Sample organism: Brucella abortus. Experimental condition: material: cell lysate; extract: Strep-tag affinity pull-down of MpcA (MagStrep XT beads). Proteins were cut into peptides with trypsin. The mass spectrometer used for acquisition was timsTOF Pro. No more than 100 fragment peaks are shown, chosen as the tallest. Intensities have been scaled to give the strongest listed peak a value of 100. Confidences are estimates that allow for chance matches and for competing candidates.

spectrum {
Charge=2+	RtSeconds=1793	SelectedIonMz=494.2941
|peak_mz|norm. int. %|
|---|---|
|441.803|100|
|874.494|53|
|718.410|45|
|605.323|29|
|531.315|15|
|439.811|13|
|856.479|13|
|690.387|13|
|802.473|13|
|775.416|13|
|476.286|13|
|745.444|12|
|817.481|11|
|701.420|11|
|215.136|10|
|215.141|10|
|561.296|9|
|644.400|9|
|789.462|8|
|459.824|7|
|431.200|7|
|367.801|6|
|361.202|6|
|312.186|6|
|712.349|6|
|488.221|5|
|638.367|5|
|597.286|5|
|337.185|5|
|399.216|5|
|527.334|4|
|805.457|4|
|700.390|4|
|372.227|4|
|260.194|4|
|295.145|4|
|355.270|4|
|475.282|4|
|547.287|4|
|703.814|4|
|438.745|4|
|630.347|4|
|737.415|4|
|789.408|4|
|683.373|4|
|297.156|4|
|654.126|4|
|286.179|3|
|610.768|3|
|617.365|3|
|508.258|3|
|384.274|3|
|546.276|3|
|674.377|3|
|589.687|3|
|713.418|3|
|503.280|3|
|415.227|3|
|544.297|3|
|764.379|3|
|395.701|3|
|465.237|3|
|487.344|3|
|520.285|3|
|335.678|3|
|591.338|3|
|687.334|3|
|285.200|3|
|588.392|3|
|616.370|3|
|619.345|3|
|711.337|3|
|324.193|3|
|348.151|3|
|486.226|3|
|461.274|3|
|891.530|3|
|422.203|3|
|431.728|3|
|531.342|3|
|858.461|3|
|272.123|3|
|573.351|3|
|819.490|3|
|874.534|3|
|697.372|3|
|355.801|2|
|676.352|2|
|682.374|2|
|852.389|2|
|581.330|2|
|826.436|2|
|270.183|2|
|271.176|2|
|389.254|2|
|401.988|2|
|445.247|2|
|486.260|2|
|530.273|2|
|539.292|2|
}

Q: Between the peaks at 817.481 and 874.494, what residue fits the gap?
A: The gap comes to 57.013. The residue that fits is glycine (G), residue mass 57.021.

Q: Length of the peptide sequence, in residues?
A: Number of residues: 9.

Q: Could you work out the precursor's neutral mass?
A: It is 986.574 Da, since (m/z − 1.00728) × 2 gives that value.

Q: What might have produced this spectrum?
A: IGVLESTIR [confident]

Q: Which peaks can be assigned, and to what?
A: b3 = 270.18, y2-NH3 = 271.18, y3-NH3 = 372.23, y3 = 389.25, y4 = 476.29, b6-H2O = 581.33, y5 = 605.32, b7-H2O = 682.37, b7 = 700.39, y6 = 718.41, y7 = 817.48, y8-H2O = 856.48, y8 = 874.49

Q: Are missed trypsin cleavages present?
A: None present.

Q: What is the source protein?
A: Methionine-gamma-lyase, hypothetical (BruAb1_1941, Q57AT7), residues 397 to 405.